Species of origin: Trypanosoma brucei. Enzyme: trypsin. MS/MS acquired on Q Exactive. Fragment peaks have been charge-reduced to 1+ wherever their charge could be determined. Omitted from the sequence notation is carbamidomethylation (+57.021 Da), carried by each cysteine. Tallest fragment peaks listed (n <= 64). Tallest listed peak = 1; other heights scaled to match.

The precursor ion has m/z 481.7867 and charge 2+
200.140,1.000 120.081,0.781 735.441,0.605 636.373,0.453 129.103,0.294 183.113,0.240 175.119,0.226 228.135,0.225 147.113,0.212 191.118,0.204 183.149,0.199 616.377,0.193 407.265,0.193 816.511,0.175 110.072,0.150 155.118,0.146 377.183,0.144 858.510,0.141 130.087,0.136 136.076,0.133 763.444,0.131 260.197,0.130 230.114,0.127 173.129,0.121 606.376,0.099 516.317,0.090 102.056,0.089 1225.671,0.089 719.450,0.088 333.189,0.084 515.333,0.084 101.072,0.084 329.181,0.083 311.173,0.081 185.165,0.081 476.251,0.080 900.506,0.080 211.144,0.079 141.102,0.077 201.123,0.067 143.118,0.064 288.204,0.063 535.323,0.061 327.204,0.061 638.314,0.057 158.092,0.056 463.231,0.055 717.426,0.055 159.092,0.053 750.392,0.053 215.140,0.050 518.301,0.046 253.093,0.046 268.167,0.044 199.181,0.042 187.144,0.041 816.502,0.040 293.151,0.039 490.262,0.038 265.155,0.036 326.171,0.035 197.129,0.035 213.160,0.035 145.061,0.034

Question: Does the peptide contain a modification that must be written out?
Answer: No modification to report.

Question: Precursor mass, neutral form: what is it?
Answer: A neutral mass of 961.559 Da follows from (m/z − 1.00728) × 2.

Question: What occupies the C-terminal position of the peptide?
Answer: That is lysine (K).

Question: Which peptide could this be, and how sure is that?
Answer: NLVTQFLK
Assignment confidence: confident

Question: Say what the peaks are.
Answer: a2 (200.140), Imm-F (120.081), y6 (735.441), y5 (636.373), y1-H2O (129.103), int(VT-H2O) (183.113), b2 (228.135), y1 (147.113), y3 (407.265), int(TQF) (377.183), y1-NH3 (130.087), y2 (260.197), int(TQ) (230.114), int(VT-CO) (173.129), Imm-Q (101.072), int(VTQ) (329.181), int(VTQ-H2O) (311.173), int(LV-CO) (185.165), int(VTQF) (476.251), int(VT) (201.123), y4 (535.323), b3 (327.204), y6-H2O (717.426), y4-NH3 (518.301), y4^2 (268.167), int(LV) (213.160)

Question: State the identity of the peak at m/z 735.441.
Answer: m/z 735.441 represents y6, namely the last 6 residues (VTQFLK), charge 1+.

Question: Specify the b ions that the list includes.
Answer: b2 and b3.